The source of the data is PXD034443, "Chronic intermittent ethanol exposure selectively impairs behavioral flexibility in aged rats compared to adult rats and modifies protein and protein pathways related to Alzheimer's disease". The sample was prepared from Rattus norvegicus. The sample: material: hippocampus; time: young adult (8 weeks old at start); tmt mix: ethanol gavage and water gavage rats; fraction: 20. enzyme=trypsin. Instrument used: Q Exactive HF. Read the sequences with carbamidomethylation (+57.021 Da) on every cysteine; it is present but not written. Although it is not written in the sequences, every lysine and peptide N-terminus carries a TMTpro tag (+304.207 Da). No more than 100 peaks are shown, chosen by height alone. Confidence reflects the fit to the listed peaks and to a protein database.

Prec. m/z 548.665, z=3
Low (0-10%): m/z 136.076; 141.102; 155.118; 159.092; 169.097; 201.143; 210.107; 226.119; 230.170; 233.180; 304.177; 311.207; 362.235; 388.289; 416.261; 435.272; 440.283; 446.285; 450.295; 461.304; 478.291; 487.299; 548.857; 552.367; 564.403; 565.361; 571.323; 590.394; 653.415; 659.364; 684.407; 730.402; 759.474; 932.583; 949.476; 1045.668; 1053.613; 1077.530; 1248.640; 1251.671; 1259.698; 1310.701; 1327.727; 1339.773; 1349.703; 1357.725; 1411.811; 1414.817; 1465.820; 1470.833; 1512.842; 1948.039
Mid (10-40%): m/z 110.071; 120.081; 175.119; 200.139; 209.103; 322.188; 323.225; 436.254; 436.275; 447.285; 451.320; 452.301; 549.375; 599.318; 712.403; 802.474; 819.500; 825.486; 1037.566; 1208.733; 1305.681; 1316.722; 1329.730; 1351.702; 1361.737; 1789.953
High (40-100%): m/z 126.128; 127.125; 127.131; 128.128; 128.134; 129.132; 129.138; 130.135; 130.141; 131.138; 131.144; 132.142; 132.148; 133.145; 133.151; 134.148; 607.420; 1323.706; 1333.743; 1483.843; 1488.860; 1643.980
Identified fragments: 175.12 -> y1; 607.42 -> y2; 819.50 -> y4; 932.58 -> y5; 1045.67 -> y6; 1208.73 -> y7; 436.25 -> b1; 599.32 -> b2; 712.40 -> b3; 825.49 -> b4; 1037.57 -> b6; 590.39 -> y2-NH3; 802.47 -> y4-NH3; 571.32 -> a2; 684.41 -> a3; 1643.98 -> p; 136.08 -> imm Y; 126.13 -> reporter; 127.13 -> reporter; 127.13 -> reporter; 128.13 -> reporter; 128.13 -> reporter; 129.13 -> reporter; 129.14 -> reporter; 130.14 -> reporter; 130.14 -> reporter; 131.14 -> reporter; 131.14 -> reporter; 132.14 -> reporter; 132.15 -> reporter; 133.15 -> reporter; 133.15 -> reporter; 134.15 -> reporter
Sequences that fit:
- MYLLPDKR (confidence 0.99)
Formula: C63[13C]14H128N14[15N]4O18S
Calculated monoisotopic mass: 1642.9726 Da
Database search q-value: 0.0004
Precursor neutral mass: 1642.973 Da
Order not shown by the fragments: P5-D6